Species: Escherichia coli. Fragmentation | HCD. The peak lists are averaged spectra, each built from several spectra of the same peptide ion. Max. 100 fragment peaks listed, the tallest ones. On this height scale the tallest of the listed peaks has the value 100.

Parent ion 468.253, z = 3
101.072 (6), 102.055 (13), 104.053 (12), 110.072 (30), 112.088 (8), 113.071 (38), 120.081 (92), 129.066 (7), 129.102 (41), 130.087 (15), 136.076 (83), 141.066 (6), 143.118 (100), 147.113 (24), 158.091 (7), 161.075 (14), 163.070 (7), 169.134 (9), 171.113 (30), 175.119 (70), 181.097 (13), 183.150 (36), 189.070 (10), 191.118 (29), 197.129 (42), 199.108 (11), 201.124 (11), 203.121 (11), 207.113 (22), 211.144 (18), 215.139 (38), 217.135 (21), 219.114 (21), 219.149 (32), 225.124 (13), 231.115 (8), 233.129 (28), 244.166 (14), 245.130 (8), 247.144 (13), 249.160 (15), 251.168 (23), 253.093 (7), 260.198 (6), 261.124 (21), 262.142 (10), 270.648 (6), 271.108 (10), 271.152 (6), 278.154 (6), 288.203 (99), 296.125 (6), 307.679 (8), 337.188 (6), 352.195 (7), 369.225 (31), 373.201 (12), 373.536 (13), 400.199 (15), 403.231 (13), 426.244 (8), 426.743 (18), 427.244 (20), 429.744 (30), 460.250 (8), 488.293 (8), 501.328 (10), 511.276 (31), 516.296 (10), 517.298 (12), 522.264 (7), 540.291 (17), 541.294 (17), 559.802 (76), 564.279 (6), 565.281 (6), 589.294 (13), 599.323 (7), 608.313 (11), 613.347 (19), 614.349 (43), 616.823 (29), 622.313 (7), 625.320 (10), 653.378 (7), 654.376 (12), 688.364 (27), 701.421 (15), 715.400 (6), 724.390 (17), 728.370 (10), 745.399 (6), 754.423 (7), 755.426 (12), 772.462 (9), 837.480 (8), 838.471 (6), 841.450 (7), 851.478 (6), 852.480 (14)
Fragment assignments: y(1) (175.119); y(4) (501.328); y(4)++ (251.168); y(6) (745.399); y(6)++ (373.201); y(7)++ (429.744); y(8)++ (511.276); y(9)++ (559.802); y(9)+++ (373.536); y(10)++ (616.823); b(2) (171.113); y(1)-NH3 (158.091); y(5)-NH3 (599.323); y(6)-NH3 (728.370); y(7)-NH3 (841.450); y(10)-NH3++ (608.313); a(2) (143.118); imm. E (102.055); imm. R-NH3 (112.088); imm. Y (136.076)
Shortlist:
1. GLNPYIEDVARR, probability 0.99
Modified residues: none | Formula: C61H99N19O19 | Protein: Putative hydrolase fragment YghX (yghX, Q7DFU6) | Residues: 68-79 | Protein's organism: Escherichia coli